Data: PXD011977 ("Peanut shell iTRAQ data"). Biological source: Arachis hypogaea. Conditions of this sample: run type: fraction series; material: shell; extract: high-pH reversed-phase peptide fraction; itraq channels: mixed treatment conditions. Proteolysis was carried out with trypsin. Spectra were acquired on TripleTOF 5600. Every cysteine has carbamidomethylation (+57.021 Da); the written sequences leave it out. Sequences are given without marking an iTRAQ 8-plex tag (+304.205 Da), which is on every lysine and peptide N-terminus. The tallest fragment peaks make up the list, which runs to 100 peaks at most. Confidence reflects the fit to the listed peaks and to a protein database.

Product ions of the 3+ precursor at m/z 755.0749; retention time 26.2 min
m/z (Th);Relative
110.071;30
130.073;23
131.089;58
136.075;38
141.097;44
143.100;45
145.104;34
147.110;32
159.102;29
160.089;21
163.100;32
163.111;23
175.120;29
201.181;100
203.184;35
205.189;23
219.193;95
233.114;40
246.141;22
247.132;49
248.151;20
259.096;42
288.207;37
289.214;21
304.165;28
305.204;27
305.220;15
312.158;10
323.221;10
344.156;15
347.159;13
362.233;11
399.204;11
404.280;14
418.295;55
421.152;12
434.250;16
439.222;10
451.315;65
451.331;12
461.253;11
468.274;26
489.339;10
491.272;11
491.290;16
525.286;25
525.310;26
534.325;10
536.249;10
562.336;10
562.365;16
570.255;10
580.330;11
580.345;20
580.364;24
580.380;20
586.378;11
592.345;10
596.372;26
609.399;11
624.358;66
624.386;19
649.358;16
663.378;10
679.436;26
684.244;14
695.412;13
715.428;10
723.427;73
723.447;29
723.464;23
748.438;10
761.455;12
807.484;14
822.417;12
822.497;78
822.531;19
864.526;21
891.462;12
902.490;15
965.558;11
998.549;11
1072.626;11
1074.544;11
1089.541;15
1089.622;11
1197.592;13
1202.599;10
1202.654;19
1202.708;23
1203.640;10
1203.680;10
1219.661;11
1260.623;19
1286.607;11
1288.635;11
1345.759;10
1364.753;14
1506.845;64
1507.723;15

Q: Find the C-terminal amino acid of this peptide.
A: K, that is, lysine.

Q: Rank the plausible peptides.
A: YGVVVMEDTTGQVEK
Confidence: near certain, 99%

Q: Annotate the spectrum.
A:
| m/z | ion |
|---|---|
| 136.075 | imm Y |
| 451.315 | y1+ |
| 468.274 | b1+ |
| 525.286 | y7-NH3++ |
| 580.364 | y2+ |
| 596.372 | a3+ |
| 624.358 | b3+ |
| 679.436 | y3+ |
| 723.427 | b4+ |
| 807.484 | y4+ |
| 822.497 | b5+ |
| 864.526 | y5+ |
| 965.558 | y6+ |
| 1197.592 | b8+ |

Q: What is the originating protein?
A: mannose-1-phosphate guanylyltransferase (Ahy_A03g011404, A0A445DQQ8), residues 145 to 159; it is shared, with other genes numbering 1.

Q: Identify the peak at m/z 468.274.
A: m/z 468.274: b1+, the first residue (Y), charge 1+.